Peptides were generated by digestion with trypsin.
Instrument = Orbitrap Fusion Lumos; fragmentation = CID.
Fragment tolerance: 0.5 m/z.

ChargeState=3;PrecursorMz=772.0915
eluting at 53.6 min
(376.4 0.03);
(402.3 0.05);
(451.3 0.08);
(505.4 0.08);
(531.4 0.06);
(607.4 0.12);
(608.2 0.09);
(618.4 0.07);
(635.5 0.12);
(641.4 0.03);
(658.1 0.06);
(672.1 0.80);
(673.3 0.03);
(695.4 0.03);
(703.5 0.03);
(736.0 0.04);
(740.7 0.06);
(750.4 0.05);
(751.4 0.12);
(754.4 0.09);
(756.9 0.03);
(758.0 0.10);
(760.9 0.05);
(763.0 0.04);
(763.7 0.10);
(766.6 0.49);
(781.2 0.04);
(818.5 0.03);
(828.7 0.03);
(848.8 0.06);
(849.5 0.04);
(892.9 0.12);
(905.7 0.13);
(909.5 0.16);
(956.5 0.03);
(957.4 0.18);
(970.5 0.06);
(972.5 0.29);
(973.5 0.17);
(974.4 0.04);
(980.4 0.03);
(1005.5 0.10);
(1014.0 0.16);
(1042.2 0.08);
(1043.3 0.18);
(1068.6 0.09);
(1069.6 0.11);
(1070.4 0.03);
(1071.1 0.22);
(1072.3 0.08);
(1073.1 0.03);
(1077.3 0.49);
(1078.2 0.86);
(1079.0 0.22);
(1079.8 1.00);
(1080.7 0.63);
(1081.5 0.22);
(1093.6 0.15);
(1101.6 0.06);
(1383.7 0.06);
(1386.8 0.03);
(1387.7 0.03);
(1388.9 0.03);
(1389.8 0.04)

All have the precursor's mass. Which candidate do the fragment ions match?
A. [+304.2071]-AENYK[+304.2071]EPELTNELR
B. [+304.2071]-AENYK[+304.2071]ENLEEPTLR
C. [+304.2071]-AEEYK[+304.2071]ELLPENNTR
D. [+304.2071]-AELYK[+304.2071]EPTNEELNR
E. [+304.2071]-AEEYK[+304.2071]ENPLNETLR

Answer: D
The b and y ions that match come to 12 for A, 10 for B, 7 for C, 17 for D and 7 for E.

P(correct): 99%
Peak labels: b(1) (376.4), y(3) (402.3), b(2) (505.4), y(4) (531.4), b(5)++ (607.4), b(3) (618.4), b(6)++ (672.1), y(11)++ (848.8), b(10)++ (892.9), y(12)++ (905.7), b(11)++ (957.4), y(8) (972.5), y(8) M+1 (973.5), b(12)++ (1014.0), y(9) (1101.6)